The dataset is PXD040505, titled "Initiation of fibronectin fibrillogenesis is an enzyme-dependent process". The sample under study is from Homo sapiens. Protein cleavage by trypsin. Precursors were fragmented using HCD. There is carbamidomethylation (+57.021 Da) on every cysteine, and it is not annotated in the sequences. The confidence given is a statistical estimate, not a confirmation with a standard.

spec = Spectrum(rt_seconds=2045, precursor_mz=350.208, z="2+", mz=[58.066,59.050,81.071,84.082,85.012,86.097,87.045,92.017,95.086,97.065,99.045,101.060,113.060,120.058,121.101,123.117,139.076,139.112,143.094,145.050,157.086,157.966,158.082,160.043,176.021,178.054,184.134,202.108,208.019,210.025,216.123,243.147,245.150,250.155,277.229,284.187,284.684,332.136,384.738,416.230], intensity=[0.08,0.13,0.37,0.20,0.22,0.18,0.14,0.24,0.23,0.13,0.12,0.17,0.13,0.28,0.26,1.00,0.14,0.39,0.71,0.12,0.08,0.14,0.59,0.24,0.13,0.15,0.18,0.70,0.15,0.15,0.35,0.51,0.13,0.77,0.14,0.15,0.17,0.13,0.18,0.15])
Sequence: unidentified